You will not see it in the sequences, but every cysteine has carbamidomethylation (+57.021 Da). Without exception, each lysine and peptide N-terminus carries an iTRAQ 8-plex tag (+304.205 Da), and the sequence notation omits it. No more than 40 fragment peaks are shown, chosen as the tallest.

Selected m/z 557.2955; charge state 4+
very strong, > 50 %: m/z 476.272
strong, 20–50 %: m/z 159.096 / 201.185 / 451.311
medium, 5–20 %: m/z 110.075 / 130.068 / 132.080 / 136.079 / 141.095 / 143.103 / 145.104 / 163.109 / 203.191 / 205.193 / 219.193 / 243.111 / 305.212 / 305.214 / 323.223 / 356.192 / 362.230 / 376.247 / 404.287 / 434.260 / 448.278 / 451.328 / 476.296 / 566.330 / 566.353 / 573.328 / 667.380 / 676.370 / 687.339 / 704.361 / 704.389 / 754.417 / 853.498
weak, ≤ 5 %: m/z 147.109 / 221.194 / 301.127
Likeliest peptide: GNPMWNQLQVSTDK
Est. probability: 0.99
Modifications: only the fixed ones
Elemental formula: C83[13C]14H156N26[15N]2O29S
Calculated mass: 2225.1724 Da
Error: -8.8 ppm
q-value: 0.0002
Neutral mass: 2225.153 Da
Order taken from the database: W5-Q9
Labelled peaks: internal-WN (301.127); internal-NQL (356.192); b1 (362.230); a2 (448.278); y1 (451.311); b2 (476.272); y2 (566.353); b3 (573.328); y3 (667.380); a4 (676.370); b4-NH3 (687.339); b4 (704.361); y4 (754.417); y5 (853.498)

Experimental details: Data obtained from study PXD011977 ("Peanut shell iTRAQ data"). Taxonomy: Arachis hypogaea. Experimental condition: run type: fraction series; material: shell; extract: high-pH reversed-phase peptide fraction; itraq channels: mixed treatment conditions. Proteins were proteolysed with trypsin. Spectra were acquired on TripleTOF 5600.